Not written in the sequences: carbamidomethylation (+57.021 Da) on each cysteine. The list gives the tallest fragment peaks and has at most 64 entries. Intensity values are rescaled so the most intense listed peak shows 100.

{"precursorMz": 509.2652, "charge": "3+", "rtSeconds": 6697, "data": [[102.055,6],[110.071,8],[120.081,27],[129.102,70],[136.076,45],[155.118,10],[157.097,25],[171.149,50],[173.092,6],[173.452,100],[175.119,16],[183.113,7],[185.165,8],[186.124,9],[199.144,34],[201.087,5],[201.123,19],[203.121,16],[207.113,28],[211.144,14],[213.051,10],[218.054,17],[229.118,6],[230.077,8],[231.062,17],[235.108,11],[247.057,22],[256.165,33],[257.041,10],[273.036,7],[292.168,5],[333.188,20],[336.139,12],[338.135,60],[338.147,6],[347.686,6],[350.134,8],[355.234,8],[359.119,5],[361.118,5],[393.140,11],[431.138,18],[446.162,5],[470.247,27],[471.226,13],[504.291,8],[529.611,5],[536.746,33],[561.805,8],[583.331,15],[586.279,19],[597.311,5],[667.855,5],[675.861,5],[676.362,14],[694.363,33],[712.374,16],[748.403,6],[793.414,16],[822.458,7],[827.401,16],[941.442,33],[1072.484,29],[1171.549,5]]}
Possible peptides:
  GVVVVMNDEIHSAR, 0.99
Modified residues: none; Formula: C64H108N20O21S; Monoisotopic mass: 1524.7719 Da; Precursor mass error: +1.2 ppm; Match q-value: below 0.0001; Neutral mass: 1524.774 Da; Order not fixed by the main ion series: G1-V2, S12-A13
Peak identities:
129.102	a2+
941.442	y8+
256.165	b3+
536.746	y9++
694.363	y6-H2O+
1072.484	y9+
470.247	y4+
157.097	b2+
333.188	y3+
586.279	y10++
175.119	y1+
712.374	y6+
827.401	y7+
583.331	y5+
471.226	y8++
355.234	b4+
110.071	imm H
102.055	imm E
347.686	y6-H2O++
292.168	y5++
1171.549	y10+
359.119	internal NDE
361.118	internal MND

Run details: Organisms in this study: Sulfurospirillum multivorans and Sulfurospirillum cavolei NBRC 109482. Experimental condition: material: cells; extract: crude extract, short SDS gel cleanup. enzyme=trypsin. The instrument was Orbitrap Fusion, and the fragmentation method was HCD.